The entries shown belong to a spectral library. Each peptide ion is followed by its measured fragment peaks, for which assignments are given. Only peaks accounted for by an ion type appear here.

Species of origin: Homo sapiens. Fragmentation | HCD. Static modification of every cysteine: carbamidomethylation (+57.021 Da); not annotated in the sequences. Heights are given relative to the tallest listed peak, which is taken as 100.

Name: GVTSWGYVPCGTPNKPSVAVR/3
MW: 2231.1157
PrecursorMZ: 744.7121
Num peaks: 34
136.073 14 Imm-Y
157.094 21 b2
159.089 18 Imm-W
175.116 11 y1
199.107 6 internal TP
221.091 14 internal GY
226.155 7 internal KP
240.133 8 b3-H2O
244.107 9 internal WG
246.124 4 internal SW-CO
258.090 7 internal PC
258.144 9 b3
274.118 5 internal SW
315.110 4 internal PCG
320.160 6 internal GYV
327.165 13 b4-H2O
331.140 4 internal SWG
340.195 4 internal PNK
355.198 8 internal PSVA
407.170 10 internal WGY
414.176 5 internal VPCG
416.159 9 internal PCGT
513.246 4 b5-H2O
628.376 16 y6
643.336 5 y12^2+
682.857 9 y13-H2O^2+
691.862 100 y13^2+
741.397 17 y14^2+
822.928 6 y15^2+
851.439 25 y16^2+
944.475 6 y17^2+
967.565 25 y9
1125.636 7 y11
1382.718 35 y13
Reliability: 99%

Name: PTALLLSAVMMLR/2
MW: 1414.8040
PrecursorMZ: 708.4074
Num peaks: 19
158.092 10 y1-NH3
171.113 21 a2
175.119 53 y1
181.097 37 b2-H2O
199.108 13 b2
231.118 10 internal VM
252.133 40 b3-H2O
270.144 22 b3
288.204 11 y2
355.236 12 a4
383.229 14 b4
419.242 40 y3
478.301 14 b5-H2O
550.286 75 y4
649.354 80 y5
720.390 57 y6
807.420 100 y7
920.508 59 y8
1033.587 53 y9
Reliability: 99%